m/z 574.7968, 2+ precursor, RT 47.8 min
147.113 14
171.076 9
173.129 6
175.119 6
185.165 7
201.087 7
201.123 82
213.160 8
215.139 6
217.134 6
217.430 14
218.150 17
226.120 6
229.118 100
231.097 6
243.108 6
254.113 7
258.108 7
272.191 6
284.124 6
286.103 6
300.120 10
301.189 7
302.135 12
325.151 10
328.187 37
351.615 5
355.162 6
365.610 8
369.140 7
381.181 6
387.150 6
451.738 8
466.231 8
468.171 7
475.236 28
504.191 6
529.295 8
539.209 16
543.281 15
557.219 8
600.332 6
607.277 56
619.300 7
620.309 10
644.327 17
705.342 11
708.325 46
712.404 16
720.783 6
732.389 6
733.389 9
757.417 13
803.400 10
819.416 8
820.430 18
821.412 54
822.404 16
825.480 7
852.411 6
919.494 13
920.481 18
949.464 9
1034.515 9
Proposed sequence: DLVLTPEM(+15.99)SK - very strong
Elemental formula: C49H85N11O18S; Precursor mass error: -0.4 ppm; Share of listed intensity explained: 52%; Backbone bonds with an ion: 6 of 9; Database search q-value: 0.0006; From protein: Epoxide hydrolase 2 (EPHX2, F6QS88); Residues: 522-531; Taxon: Bos taurus; Order not shown by the fragments: D1-L2, P6-E7, M8-S9
Peaks accounted for: 147.113: y1, 381.181: y3, 607.277: y5, 708.325: y6, 821.412: y7, 920.481: y8, 229.118: b2, 328.187: b3, 543.281: y5-CH4SO, 644.327: y6-CH4SO, 803.400: y7-H2O, 451.738: y8-H2O^2, 201.123: a2, 185.165: LV-CO internal, 213.160: LV internal, 215.139: LT internal

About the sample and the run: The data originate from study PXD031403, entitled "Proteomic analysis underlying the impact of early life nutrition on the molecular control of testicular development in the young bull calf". Species: Bos taurus. Proteolysis was carried out with trypsin. Instrument: Q Exactive (fragmentation by HCD).